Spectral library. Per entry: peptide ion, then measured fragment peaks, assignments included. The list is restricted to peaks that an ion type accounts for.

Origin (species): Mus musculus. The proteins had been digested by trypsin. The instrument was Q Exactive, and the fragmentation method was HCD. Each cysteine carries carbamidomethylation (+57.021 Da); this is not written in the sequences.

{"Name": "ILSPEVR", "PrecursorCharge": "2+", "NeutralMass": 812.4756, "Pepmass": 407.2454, "mass": [158.092,173.128,175.119,199.180,201.123,227.101,227.175,250.645,257.160,274.187,285.156,294.161,314.136,314.208,341.697,403.229,413.205,483.255,500.283,569.304,570.288,587.315,682.387,700.399], "i": [11,13,88,466,36,17,168,133,15,229,34,20,35,30,21,48,18,29,266,32,36,1000,46,260], "annotation": ["y1-17","internal LS-28","y1","a2","internal LS","internal PE","b2","y4^2+","y2-17","y2","y5-18^2+","y5^2+","internal SPE","b3","y6-18^2+","y3","internal SPEV","y4-17","y4","y5-18","y5-17","y5","y6-18","y6"]}
Posterior probability: 0.99

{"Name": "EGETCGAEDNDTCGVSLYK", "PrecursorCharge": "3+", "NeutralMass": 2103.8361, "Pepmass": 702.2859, "mass": [130.086,133.043,136.076,147.113,169.061,187.070,199.071,213.086,217.082,218.060,227.066,230.076,231.097,244.128,245.076,258.108,262.085,289.096,298.103,310.176,316.114,317.125,399.150,418.140,423.259,510.292,559.180,609.356,616.200,634.216,666.382,687.235,705.247,809.383,816.282,826.413,834.298,927.456,949.321,1042.494,1156.547], "i": [288,317,269,459,222,161,87,88,81,198,120,142,108,144,104,83,203,252,314,727,153,105,309,125,268,833,135,150,189,120,889,232,183,80,115,1000,140,474,106,198,105], "annotation": ["y1-17","C(cam) immonium","Y immonium","y1","b2-18","b2","internal DT-18","internal ET-18","internal DT","internal CG","internal ED-18","internal DN","internal ET","internal GVS","internal ED","internal GAE","internal TC","internal CGA","b3-18","y2","b3","internal CGV","b4-18","internal CGAE","y3","y4","b5-18","y5","b6-18","b6","y6","b7-18","b7","y7-17","b8-18","y7","b8","y8","b9","y9","y10"]}
Posterior probability: 0.99

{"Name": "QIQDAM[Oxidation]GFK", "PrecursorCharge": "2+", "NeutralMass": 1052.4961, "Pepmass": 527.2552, "mass": [130.086,147.113,214.155,224.139,225.124,242.149,351.203,398.175,468.213,498.237,505.279,518.253,569.276,684.304,748.365,795.335,812.359,889.379], "i": [345,424,873,374,310,303,342,251,272,229,631,910,405,750,756,547,1000,228], "annotation": ["y1-17","y1","a2","b2-18","b2-17","b2","y3","y7-17^2+","b4-17","y4","y5-64","p-18^2+","y5","y6","y7-64","y7-17","y7","b8-18"]}
Posterior probability: 0.99